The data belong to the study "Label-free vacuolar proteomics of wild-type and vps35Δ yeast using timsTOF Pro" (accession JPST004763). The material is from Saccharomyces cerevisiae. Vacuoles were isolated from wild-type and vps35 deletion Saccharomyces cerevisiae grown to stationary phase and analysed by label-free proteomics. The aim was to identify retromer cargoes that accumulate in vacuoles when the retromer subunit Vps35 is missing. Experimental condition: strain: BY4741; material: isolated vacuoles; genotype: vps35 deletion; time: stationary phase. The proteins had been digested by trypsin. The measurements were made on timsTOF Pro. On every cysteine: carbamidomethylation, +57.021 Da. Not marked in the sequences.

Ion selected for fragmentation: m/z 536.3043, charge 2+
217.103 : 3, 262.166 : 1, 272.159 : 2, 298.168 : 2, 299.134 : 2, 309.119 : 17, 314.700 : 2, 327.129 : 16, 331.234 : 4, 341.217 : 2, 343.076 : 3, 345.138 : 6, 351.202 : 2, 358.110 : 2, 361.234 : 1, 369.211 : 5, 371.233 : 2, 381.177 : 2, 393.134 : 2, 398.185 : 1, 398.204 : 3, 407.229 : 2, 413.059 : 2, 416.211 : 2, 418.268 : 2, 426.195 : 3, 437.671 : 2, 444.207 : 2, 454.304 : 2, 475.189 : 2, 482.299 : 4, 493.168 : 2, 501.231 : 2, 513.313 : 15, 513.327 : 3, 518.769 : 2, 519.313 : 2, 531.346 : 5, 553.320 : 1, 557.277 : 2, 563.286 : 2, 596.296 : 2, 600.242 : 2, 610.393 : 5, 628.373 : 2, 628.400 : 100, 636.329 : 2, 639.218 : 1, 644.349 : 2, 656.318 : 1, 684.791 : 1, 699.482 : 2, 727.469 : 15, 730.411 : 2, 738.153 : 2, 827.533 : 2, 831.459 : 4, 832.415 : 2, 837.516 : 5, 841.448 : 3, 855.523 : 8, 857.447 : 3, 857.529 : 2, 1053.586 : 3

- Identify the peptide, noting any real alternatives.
  ESQVPISALK
Probability correct: 99%

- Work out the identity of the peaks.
  - 331.234: y3
- 418.268: y4
- 531.346: y5
- 628.400: y6
- 314.700: y6^2+
- 727.469: y7
- 855.523: y8
- 345.138: b3
- 444.207: b4
- 610.393: y6-H2O
- 837.516: y8-H2O
- 327.129: b3-H2O
- 426.195: b4-H2O
- 636.329: b6-H2O
- 416.211: a4
- 272.159: internal ISA
- 369.211: internal PISA
- 482.299: internal PISAL

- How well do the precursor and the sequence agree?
  Error -2.9 ppm vs. calculated m/z 536.3059.

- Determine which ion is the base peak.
  The annotation at m/z 628.400 is y6, which stands for the last 6 residues (PISALK), charge 1+.

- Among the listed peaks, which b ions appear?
  b3 and b4.